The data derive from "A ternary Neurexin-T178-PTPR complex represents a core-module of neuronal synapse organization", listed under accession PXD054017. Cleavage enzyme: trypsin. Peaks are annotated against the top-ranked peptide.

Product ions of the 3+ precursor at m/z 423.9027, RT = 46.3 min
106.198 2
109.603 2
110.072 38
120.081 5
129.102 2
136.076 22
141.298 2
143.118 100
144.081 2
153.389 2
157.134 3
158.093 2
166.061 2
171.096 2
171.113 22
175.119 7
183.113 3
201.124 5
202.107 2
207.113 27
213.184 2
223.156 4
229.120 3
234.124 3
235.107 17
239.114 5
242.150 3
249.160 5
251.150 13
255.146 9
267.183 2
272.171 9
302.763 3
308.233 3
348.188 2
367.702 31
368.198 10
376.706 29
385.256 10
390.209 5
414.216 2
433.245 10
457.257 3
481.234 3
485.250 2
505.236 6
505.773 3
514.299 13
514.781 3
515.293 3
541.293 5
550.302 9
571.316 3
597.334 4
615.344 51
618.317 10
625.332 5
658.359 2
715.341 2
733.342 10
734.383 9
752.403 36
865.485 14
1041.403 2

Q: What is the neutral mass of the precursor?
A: M = (m/z − 1.00728) × 3 = 1268.686 Da.

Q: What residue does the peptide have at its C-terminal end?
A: Residue: arginine (R).

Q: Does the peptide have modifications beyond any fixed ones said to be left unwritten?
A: None to report.

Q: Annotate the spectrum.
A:
y1: 175.12
y2: 272.17
y3: 385.26
y4: 514.30
y5: 615.34
y6: 752.40
y6++: 376.71
y7: 865.49
y7++: 433.25
y8++: 514.78
y9++: 550.30
b2: 171.11
b3: 242.15
y1-NH3: 158.09
y2-NH3: 255.15
y5-H2O: 597.33
y6-H2O++: 367.70
y8-H2O++: 505.77
y9-H2O++: 541.29
a2: 143.12
int AY-CO: 207.11
int LH-CO: 223.16
int AY: 235.11
int HT: 239.11
int LH: 251.15
int YLH: 414.22
int AYLH: 485.25
H immonium: 110.07
Y immonium: 136.08

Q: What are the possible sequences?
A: GLAYLHTELPR - confident, 99%

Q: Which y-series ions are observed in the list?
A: y1, y2, y3, y4, y5, y6, y7, y8 and y9.

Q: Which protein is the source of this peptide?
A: Bone morphogenetic protein receptor type-2 (Bmpr2, O35607, Mus musculus), residues 311 to 321; number of other genes with the same peptide: 1.